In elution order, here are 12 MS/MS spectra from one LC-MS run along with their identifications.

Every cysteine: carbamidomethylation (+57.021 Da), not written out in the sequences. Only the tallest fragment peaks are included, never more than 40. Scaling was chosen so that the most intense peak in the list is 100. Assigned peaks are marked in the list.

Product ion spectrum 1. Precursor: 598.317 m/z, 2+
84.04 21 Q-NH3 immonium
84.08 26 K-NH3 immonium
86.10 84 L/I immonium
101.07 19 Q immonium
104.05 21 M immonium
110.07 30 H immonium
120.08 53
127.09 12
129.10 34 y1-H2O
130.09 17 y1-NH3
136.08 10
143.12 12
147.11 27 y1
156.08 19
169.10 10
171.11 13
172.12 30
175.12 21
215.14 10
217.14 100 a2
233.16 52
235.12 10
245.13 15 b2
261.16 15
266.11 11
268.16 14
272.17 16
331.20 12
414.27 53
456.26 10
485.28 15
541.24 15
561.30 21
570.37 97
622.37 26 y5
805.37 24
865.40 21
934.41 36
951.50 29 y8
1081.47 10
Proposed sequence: MITNNPHLQK
Est. probability: 90%
Chemical formula: C51H86N16O15S
Share of listed intensity explained: 42%
Backbone bonds with an ion: 3 of 9

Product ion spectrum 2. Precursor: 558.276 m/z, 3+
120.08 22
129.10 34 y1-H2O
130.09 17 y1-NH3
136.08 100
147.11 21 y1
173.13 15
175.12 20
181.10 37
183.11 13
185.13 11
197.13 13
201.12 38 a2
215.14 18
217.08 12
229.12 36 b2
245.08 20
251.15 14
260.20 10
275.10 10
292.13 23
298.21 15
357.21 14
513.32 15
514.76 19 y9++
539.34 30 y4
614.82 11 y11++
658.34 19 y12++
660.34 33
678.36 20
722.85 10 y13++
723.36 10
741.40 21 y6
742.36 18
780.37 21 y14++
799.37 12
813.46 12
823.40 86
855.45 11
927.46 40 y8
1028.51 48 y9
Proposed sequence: IDESSLTGESDHVRK
Est. probability: 99%
Chemical formula: C68H113N21O28
Share of listed intensity explained: 39%
Backbone bonds with an ion: 9 of 14

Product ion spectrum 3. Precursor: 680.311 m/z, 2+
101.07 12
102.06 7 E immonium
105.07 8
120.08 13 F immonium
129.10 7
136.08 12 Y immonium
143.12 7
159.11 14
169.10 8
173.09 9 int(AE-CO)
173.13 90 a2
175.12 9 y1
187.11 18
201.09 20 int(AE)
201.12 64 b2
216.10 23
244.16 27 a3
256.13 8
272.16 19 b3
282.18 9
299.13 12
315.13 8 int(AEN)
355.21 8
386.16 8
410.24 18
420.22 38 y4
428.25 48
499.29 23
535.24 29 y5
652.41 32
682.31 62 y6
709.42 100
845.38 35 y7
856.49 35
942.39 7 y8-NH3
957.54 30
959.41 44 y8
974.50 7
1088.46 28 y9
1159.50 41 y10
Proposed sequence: SLAENYFDSTGR
Est. probability: 99%
Chemical formula: C58H86N16O22
Share of listed intensity explained: 56%
Backbone bonds with an ion: 8 of 11
Looks chimeric with: VSSQTFPLAPSPK/2 at m/z 679.87, with 187.11 b2, 428.25 y4, 499.29 y5, 709.42 y7, 856.49 y8, 957.54 y9

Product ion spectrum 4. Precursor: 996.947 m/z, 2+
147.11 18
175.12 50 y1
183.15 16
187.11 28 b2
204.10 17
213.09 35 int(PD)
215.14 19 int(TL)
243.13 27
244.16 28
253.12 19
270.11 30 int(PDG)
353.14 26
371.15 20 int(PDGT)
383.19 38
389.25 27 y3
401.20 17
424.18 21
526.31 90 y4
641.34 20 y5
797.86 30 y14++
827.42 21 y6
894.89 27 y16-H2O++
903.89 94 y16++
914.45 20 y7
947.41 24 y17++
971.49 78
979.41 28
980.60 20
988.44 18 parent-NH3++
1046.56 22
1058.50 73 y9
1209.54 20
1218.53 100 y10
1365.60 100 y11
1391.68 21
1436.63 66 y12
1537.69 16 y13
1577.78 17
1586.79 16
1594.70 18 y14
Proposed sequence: VSPDGTAFCSGSWDHTLR
Est. probability: 99%
Chemical formula: C85H125N25O29S
Share of listed intensity explained: 67%
Backbone bonds with an ion: 14 of 17

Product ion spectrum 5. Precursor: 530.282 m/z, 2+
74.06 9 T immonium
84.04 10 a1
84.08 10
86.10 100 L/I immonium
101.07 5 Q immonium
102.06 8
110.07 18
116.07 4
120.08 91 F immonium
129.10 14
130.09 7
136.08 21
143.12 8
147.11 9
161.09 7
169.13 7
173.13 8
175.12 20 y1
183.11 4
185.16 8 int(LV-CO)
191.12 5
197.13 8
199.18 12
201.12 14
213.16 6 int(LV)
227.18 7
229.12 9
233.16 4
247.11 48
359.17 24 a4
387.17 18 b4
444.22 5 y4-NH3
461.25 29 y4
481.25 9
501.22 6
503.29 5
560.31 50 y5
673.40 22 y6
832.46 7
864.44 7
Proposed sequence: (-17.03)-QGAFLVNTAR
Est. probability: 90%
Chemical formula: C47H74N14O14
Share of listed intensity explained: 60%
Backbone bonds with an ion: 4 of 9

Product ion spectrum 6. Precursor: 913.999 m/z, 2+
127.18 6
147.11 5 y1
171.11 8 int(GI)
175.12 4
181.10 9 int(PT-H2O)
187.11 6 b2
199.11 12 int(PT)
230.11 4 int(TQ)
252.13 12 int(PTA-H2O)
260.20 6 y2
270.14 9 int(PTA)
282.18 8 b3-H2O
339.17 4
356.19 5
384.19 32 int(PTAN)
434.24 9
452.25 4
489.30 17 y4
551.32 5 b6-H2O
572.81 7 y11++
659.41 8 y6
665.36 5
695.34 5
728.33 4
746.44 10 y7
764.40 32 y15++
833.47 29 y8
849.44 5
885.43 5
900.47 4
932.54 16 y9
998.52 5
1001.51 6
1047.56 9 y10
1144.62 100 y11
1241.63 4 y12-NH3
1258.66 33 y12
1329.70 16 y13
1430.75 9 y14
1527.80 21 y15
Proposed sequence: VSLPTANPDVSSGITQIK
Est. probability: 99%
Chemical formula: C79H135N21O28
Share of listed intensity explained: 85%
Backbone bonds with an ion: 14 of 17

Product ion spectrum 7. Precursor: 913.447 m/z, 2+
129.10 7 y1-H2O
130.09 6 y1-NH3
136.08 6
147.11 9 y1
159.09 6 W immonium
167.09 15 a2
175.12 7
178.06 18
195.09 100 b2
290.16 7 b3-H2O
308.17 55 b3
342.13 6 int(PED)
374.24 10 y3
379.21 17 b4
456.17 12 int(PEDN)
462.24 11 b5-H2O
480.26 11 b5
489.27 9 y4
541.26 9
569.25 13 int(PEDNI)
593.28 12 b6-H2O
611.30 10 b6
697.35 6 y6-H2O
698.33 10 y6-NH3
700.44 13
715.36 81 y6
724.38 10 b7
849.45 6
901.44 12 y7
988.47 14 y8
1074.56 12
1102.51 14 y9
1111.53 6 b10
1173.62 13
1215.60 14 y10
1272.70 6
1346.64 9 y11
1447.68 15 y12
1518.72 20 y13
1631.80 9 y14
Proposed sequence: GHIATMLNSWPEDNIK
Est. probability: 99%
Chemical formula: C80H124N22O25S
Share of listed intensity explained: 86%
Backbone bonds with an ion: 12 of 15

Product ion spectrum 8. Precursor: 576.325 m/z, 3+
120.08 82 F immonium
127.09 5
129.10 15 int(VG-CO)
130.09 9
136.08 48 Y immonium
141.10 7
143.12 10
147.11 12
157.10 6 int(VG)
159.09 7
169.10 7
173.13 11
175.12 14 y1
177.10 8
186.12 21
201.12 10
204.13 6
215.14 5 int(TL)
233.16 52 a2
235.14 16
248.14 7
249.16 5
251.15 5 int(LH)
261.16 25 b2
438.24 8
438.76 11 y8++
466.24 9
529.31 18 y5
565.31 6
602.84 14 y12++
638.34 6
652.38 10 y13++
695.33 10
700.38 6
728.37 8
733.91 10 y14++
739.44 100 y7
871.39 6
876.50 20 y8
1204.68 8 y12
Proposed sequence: FLYVGGTLHPLPSGLR
Est. probability: 90%
Chemical formula: C82H127N21O20
Share of listed intensity explained: 69%
Backbone bonds with an ion: 7 of 15

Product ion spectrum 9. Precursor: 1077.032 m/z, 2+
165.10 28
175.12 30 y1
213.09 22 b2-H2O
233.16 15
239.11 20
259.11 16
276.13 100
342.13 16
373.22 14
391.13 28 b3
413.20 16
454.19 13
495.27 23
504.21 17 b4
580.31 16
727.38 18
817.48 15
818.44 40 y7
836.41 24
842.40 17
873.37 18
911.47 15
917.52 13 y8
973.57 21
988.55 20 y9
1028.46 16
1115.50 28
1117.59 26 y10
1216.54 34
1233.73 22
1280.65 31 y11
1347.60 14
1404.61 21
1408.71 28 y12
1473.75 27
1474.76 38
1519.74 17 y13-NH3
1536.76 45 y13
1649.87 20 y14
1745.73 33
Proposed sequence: TECLIQQYEAVSLLNSER
Est. probability: 99%
Chemical formula: C91H149N25O33S
Share of listed intensity explained: 35%
Backbone bonds with an ion: 10 of 17

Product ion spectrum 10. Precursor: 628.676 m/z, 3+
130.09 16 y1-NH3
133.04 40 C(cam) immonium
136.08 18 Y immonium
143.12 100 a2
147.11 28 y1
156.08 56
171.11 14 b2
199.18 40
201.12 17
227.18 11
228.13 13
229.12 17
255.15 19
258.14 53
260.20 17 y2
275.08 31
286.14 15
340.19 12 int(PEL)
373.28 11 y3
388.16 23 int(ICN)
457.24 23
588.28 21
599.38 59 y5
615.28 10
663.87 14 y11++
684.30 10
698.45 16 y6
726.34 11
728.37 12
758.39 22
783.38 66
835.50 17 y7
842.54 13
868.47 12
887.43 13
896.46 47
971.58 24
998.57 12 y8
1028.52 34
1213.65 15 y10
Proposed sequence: GICNLLNTYHVPELIK
Est. probability: 99%
Chemical formula: C85H138N22O24S
Share of listed intensity explained: 41%
Backbone bonds with an ion: 10 of 15

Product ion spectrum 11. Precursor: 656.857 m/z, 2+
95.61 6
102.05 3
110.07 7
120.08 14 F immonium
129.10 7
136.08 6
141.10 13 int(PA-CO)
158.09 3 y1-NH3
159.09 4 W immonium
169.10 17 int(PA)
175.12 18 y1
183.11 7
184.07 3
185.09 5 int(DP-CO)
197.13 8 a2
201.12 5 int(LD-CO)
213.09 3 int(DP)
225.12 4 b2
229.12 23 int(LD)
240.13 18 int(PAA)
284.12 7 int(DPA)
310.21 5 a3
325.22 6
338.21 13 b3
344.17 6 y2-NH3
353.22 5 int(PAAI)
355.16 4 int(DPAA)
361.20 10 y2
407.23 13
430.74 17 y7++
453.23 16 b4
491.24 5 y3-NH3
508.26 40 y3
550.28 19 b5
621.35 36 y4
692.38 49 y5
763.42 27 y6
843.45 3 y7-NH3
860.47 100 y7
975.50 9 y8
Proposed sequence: (-17.03)-QLLDPAAIFWR
Est. probability: 99%
Chemical formula: C64H93N15O15
Share of listed intensity explained: 90%
Backbone bonds with an ion: 9 of 10

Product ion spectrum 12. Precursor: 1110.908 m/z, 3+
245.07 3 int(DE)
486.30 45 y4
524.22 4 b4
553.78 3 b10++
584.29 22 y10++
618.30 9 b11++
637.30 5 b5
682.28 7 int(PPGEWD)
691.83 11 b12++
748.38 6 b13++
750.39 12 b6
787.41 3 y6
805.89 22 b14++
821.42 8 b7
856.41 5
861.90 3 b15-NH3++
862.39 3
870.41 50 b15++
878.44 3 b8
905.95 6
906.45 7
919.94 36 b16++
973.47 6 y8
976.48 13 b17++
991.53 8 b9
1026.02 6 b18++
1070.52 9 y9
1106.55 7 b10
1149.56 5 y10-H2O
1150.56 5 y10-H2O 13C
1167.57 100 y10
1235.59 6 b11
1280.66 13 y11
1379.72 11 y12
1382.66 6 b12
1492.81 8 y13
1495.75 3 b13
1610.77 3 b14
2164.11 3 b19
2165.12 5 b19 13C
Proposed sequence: DRHDLIAGIDEFLDEVIVLPPGEWDPTIR
Est. probability: 99%
Chemical formula: C151H232N38O47
Share of listed intensity explained: 96%
Backbone bonds with an ion: 20 of 28

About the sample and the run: The sample derives from Mus musculus. Sample conditions: genotype: wild type. Protease: trypsin. Fragmentation was carried out by HCD, with Q Exactive Plus as the instrument.